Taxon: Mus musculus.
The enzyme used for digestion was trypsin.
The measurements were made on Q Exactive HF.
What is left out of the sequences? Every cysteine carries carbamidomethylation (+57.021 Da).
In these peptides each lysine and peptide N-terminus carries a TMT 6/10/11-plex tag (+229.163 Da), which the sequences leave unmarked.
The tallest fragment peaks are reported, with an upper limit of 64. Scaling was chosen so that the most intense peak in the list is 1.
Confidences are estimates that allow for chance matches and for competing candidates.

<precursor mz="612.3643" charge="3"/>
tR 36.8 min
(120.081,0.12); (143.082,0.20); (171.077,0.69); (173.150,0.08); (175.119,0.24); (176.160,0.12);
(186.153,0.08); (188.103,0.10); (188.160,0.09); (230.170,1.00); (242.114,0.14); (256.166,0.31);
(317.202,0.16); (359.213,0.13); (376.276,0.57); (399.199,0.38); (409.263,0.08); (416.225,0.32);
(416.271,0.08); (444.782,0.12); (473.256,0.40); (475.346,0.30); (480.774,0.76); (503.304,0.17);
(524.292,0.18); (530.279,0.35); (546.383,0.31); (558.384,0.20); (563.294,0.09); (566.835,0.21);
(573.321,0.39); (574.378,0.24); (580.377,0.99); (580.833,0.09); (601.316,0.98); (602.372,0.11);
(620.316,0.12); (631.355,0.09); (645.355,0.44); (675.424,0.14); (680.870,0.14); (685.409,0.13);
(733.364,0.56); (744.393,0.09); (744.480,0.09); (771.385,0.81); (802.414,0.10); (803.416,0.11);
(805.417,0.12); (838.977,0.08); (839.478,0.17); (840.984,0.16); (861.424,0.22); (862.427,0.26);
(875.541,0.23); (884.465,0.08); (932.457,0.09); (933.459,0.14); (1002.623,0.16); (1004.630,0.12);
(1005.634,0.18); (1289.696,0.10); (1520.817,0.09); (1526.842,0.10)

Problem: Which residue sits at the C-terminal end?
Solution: That is lysine (K).

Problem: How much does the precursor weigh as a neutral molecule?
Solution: In daltons, 1834.071, from (m/z − 1.00728) × 3.

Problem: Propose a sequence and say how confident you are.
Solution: EKEDSLEAVK 99%

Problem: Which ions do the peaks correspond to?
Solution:
tag ion 230.170
b1 359.213
y1 376.276
y2 475.346
b4(2+) 480.774
b5(2+) 524.292
y3 546.383
b6(2+) 580.833
b7(2+) 645.355
y4 675.424
b8(2+) 680.870
y6 875.541
b7 1289.696

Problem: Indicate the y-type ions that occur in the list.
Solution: y1, y2, y3, y4 and y6.

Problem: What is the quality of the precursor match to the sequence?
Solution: Computed m/z 612.3625, giving +3.0 ppm error.

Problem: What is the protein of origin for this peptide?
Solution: CAP-Gly domain-containing linker protein 1 (Clip1, Q922J3), residues 658 to 667.